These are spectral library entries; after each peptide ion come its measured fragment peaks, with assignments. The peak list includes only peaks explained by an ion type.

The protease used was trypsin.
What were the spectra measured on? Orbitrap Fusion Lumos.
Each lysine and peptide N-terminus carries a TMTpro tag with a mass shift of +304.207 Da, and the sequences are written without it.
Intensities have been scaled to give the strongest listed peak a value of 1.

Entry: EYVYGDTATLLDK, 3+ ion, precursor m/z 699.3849
(136.076 0.208) imm(Y)
(187.144 0.049) internal TL-CO
(215.139 0.031) internal TL
(217.082 0.026) internal DT
(256.093 0.110) internal GDT-H2O
(274.103 0.038) internal GDT
(305.215 0.028) tag ion
(336.119 0.184) internal YGD
(434.257 0.111) b1
(451.320 0.414) y1
(566.347 0.793) y2
(597.320 0.303) b2
(668.394 0.075) a3
(679.431 0.579) y3
(696.389 1.000) b3
(792.514 0.107) y4
(831.461 0.019) a4
(859.451 0.394) b4
(893.562 0.078) y5
(916.472 0.109) b5
(1031.500 0.348) b6
(1114.537 0.053) b7-H2O
(1132.549 0.056) b7
(1203.583 0.035) b8
(1286.624 0.115) b9-H2O
(1304.634 0.024) b9
Confidence in the match: 99%

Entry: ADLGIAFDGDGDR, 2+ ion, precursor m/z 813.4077
(175.118 0.309) y1
(273.118 0.020) y2-NH3
(305.214 0.070) tag ion
(330.139 0.047) y3-NH3
(345.103 0.020) internal DGDG
(347.166 0.815) y3
(348.257 0.031) a1
(376.251 0.103) b1
(445.166 0.036) y4-NH3
(462.191 0.018) y4
(491.278 0.316) b2
(502.187 0.043) y5-NH3
(519.214 1.000) y5
(604.361 0.102) b3
(617.214 0.034) y6-NH3
(634.242 0.052) y6
(661.383 0.215) b4
(746.475 0.055) a5
(764.282 0.018) y7-NH3
(774.467 0.178) b5
(781.308 0.049) y7
(804.401 0.060) p-H2O^2+
(835.316 0.017) y8-NH3
(845.503 0.143) b6
(852.346 0.100) y8
(965.429 0.029) y9
(992.571 0.044) b7
(1022.453 0.096) y10
(1107.597 0.183) b8
(1118.515 0.027) y11-NH3
(1135.534 0.486) y11
(1250.562 0.105) y12
(1279.645 0.092) b10
(1451.692 0.062) b12
Confidence in the match: 99%

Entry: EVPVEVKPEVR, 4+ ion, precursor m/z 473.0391
(175.119 0.090) y1
(274.187 0.157) y2
(305.215 0.158) tag ion
(326.172 0.086) internal PVE
(406.263 0.097) a1
(434.257 0.667) b1
(466.796 0.111) y5^2+
(500.281 0.262) y4
(505.328 0.101) a2
(516.327 0.239) y6^2+
(533.325 1.000) b2
(571.846 0.077) y7-H2O^2+
(580.851 0.481) y7^2+
(630.386 0.204) p^3+
(661.423 0.089) internal EVK
(678.911 0.240) y9^2+
(858.483 0.060) b5
Confidence in the match: 99%

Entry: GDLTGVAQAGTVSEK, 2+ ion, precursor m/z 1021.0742
(305.214 0.134) tag ion
(362.238 0.085) b1
(451.320 0.570) y1
(477.263 0.704) b2
(580.361 0.196) y2
(590.350 0.288) b3
(647.362 0.071) y10^2+
(667.394 1.000) y3
(691.396 0.322) b4
(748.414 0.361) b5
(766.462 0.197) y4
(819.490 0.231) a6
(847.484 0.770) b6
(867.512 0.101) y5
(906.519 0.063) y6-H2O
(918.523 0.527) b7
(924.530 0.619) y6
(995.566 0.455) y7
(1012.069 0.262) p-H2O^2+
(1018.588 0.123) a8
(1046.579 0.426) b8
(1106.596 0.120) y8-NH3
(1117.620 0.353) b9
(1123.622 0.174) y8
(1174.638 0.091) b10
(1194.670 0.426) y9
(1275.690 0.171) b11
(1293.731 0.072) y10
(1350.753 0.184) y11
(1356.748 0.089) b12-H2O
(1374.764 0.098) b12
(1451.799 0.089) y12
(1564.894 0.084) y13
Confidence in the match: 99%